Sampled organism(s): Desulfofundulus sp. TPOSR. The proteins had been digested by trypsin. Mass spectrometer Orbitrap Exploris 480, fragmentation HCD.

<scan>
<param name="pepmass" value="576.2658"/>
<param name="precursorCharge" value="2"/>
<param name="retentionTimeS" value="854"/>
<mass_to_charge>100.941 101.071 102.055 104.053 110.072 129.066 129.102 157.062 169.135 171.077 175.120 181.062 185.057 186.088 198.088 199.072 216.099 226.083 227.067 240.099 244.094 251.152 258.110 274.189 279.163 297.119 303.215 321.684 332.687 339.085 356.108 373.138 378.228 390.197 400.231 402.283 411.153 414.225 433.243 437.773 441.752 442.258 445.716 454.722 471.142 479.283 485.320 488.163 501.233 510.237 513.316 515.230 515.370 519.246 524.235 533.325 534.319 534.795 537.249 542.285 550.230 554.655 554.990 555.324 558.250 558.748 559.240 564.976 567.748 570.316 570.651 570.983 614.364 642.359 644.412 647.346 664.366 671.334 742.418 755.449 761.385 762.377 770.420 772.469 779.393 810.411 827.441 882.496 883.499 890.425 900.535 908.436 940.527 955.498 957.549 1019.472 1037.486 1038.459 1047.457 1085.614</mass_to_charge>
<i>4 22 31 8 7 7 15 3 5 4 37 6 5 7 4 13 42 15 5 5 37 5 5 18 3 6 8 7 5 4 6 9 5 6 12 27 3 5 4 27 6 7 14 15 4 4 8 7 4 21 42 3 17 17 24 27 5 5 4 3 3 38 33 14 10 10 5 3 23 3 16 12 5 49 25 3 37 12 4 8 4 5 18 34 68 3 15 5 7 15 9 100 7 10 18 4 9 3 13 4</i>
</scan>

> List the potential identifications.
NEEDMMKVR
Probability correct: 0.99

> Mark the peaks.
- 175.120: y1
- 274.189: y2
- 402.283: y3
- 533.325: y4
- 664.366: y5
- 332.687: y5(2+)
- 779.393: y6
- 390.197: y6(2+)
- 908.436: y7
- 454.722: y7(2+)
- 1037.486: y8
- 519.246: y8(2+)
- 244.094: b2
- 373.138: b3
- 488.163: b4
- 647.346: y5-17
- 761.385: y6-18
- 890.425: y7-18
- 445.716: y7-18(2+)
- 1019.472: y8-18
- 510.237: y8-18(2+)
- 226.083: b2-18
- 227.067: b2-17
- 356.108: b3-17
- 471.142: b4-17
- 216.099: a2
- 567.748: prec-17(2+)
- 102.055: imm(E)
- 104.053: imm(M)
Probably mixed in: RVSGLEQGQQELVKR (3+), giving y2 303.215, b4 400.231, b5 513.316, y4 515.370, b6 642.359, y5 644.412, b7 770.420, y6 772.469, b8 827.441, y7 900.535, b9 955.498, y8 957.549, y9 1085.614